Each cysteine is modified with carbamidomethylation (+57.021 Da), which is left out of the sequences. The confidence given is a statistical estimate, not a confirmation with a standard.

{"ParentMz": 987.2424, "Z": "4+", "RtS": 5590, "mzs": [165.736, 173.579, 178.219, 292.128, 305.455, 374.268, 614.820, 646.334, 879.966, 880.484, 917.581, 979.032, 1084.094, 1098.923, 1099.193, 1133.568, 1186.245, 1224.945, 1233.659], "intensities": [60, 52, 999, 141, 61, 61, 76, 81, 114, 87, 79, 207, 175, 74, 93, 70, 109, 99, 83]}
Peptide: SGFVFDYEYDWAGK(+114.04)PLPTPIGTVHTDLPSQPQLR (0.60)
Observed mass: 3944.940 Da
Identified fragments:
979.03 → y18++
1084.09 → y20++
292.13 → b3
879.97 → y16++
1233.66 → y22++
646.33 → y11++

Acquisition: Material from Homo sapiens was analysed. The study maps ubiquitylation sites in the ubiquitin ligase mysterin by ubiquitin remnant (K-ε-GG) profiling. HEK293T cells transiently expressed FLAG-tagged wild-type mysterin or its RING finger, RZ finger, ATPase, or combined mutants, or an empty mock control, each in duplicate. Conditions of this sample: strain: HEK293T; material: cells; genotype: mysterin RING finger mutant (H4014N) overexpression; extract: K-ε-GG ubiquitin remnant peptide enrichment. Enzyme: trypsin. The fragmentation method was HCD, and the measurements were made on Orbitrap Fusion Lumos.